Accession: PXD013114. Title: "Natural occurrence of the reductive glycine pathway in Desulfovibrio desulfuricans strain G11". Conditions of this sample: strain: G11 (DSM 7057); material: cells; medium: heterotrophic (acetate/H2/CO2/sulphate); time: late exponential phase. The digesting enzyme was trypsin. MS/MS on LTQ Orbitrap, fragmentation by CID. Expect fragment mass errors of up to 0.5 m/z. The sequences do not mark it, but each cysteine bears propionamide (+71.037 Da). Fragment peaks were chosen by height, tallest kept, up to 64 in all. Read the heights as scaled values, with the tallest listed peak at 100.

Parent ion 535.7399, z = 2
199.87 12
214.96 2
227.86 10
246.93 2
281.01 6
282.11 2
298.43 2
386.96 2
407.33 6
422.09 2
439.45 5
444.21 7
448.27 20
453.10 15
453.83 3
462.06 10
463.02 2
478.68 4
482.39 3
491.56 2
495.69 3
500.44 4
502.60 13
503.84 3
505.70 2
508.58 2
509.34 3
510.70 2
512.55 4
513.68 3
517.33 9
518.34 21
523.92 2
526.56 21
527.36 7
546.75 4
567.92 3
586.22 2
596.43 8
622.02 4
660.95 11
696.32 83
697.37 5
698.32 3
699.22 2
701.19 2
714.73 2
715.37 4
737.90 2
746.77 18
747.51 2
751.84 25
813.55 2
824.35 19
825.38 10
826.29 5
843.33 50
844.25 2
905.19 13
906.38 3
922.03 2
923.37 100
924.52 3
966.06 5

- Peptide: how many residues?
  The peptide is 9 residues long.

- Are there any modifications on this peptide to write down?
  No.

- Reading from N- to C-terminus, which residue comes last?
  That is glutamate (E).

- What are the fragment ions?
  715.37	y6
843.33	y7
478.68	y8^2+
227.86	b2
824.35	b7
923.37	b8
905.19	b8-H2O
199.87	a2
526.56	prec-H2O^2+
825.38	b7 M+1
844.25	y7 M+1
924.52	b8 M+1

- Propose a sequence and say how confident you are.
  NIQEHDSVE [very strong]

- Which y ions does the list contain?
  y6, y7 and y8.

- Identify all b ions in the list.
  b2, b7 and b8.

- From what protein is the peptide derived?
  Cell division protein ZapB (Defa_06190, A0ABQ0E5W1), residues 73 to 81.

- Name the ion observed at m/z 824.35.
  The annotation at m/z 824.35 is b7, which stands for the first 7 residues (NIQEHDS), charge 1+.